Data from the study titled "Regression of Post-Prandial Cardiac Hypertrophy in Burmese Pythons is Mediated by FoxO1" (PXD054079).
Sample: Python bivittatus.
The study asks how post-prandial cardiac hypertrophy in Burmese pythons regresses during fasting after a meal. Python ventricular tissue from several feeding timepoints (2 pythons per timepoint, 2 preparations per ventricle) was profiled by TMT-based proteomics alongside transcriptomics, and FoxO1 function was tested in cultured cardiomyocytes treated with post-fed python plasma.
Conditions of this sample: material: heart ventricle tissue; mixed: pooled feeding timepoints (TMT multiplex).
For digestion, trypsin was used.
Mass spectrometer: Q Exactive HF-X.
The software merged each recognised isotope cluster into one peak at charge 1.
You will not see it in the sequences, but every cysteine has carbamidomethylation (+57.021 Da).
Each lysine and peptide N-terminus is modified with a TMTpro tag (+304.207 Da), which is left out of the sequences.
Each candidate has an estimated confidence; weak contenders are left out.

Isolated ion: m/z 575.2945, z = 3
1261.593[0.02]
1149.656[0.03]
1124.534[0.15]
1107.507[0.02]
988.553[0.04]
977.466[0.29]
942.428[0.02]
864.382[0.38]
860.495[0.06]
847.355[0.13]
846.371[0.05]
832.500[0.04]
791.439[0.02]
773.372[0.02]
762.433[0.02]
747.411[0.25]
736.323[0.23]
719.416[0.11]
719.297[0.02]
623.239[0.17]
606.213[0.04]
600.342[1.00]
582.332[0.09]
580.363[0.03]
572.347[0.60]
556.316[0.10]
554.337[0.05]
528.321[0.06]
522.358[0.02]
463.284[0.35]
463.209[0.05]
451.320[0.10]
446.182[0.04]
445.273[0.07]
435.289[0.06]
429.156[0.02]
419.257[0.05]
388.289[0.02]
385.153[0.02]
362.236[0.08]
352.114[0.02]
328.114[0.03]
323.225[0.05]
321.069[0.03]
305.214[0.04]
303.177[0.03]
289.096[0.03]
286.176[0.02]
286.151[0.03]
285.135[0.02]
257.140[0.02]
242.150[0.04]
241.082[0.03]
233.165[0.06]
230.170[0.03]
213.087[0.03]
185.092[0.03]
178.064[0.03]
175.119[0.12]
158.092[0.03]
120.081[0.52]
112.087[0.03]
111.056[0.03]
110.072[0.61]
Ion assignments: 110.072 is imm. H, 112.087 is imm. R-NH3, 120.081 is imm. F, 158.092 is y1-NH3, 175.119 is y1, 242.150 is IQ internal, 257.140 is HF-CO internal, 285.135 is HF internal, 286.151 is y2-NH3, 289.096 is CQ internal, 303.177 is y2, 305.214 is tag ion, 321.069 is CC internal, 362.236 is b1, 435.289 is a2, 445.273 is b2-H2O, 446.182 is y3-NH3, 463.209 is y3, 463.284 is b2, 572.347 is a3, 582.332 is b3-H2O, 600.342 is b3, 606.213 is y4-NH3, 623.239 is y4, 719.297 is y5-NH3, 719.416 is a4, 736.323 is y5, 747.411 is b4, 832.500 is a5, 847.355 is y6-NH3, 860.495 is b5, 864.382 is y6, 977.466 is y7, 988.553 is b6, 1107.507 is y8-NH3, 1124.534 is y8, 1261.593 is y9
Assignment: GTHFIQLCCQR (almost certain)
Mods: only the fixed ones | Calculated mass: 1722.8619 Da | Precursor mass error: -0.1 ppm | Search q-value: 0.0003 | Protein's organism: Python bivittatus | Measured neutral mass: 1722.862 Da